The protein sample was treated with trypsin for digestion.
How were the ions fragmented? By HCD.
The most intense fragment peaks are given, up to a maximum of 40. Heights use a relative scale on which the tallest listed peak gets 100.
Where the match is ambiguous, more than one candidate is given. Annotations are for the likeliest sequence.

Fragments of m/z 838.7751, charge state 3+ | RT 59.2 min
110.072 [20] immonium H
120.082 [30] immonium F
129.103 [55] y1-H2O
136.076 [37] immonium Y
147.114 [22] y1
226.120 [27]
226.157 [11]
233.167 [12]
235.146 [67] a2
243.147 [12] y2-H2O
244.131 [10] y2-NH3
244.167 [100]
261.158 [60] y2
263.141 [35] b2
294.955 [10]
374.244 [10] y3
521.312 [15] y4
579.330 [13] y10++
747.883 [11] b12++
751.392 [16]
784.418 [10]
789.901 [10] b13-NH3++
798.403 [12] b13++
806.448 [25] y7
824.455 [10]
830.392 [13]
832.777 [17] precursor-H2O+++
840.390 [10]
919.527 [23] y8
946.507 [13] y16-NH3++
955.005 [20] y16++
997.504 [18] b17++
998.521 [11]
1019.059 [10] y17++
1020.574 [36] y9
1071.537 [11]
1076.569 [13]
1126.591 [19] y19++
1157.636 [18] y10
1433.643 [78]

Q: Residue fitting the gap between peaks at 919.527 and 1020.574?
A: They sit 101.047 apart, and that matches threonine (T) (residue mass 101.048).

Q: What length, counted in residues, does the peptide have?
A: The peptide is 21 residues long.

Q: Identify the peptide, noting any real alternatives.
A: YVTNKFDTQLFHTIGVEFLNK
How sure: very high

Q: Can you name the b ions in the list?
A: b2, b12, b13 and b17.

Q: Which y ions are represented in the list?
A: y1, y2, y3, y4, y7, y8, y9, y10, y16, y17 and y19.

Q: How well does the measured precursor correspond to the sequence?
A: Theoretical m/z = 838.7724, thus error = +3.2 ppm.